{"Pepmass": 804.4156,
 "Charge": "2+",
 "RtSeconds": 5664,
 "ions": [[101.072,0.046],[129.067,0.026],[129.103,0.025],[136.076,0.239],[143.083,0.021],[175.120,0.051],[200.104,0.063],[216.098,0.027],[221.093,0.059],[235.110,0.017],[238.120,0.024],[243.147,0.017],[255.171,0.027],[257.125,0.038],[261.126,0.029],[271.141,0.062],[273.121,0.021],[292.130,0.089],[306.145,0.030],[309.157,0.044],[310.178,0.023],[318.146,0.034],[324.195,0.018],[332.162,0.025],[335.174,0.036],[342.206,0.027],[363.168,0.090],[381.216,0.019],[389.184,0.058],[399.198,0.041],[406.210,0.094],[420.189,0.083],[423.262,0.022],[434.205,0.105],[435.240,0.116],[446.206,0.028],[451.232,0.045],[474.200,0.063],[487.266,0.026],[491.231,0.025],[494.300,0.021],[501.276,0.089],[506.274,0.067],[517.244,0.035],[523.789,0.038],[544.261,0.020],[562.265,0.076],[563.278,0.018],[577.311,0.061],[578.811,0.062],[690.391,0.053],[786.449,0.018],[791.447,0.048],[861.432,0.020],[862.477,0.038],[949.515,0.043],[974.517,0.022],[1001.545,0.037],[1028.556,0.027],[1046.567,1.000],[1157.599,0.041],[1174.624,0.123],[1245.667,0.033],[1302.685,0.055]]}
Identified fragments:
  175.120 y1
  435.240 y3
  506.274 y4
  577.311 y5
  690.391 y6
  791.447 y7
  862.477 y8
  949.515 y9
  1046.567 y10
  523.789 y10(2+)
  1174.624 y11
  1245.667 y12
  1302.685 y13
  143.083 b2
  306.145 b3
  363.168 b4
  434.205 b5
  562.265 b6
  1028.556 y10-H2O
  1157.599 y11-NH3
  578.811 y11-H2O(2+)
  335.174 a4
  406.210 a5
  129.067 int(GA)
  200.104 int(AQ)
  221.093 int(YG)
  235.110 int(AY)
  257.125 int(GAQ)
  261.126 int(PY)
  292.130 int(AYG)
  332.162 int(APY)
  420.189 int(YGAQ)
  101.072 immonium Q
  136.076 immonium Y
Candidate sequences: {"AAYGAQPSATLAAPYR": 0.99}
Modifications: none | Mass error: +3.9 ppm | Matched intensity: 76% | Bond coverage: 13 of 15 | Species: Homo sapiens

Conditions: This one is from Homo sapiens. The sample: material: colorectal tissue, microdissected cells (FFPE); clinical group: cancer. These are HCD spectra.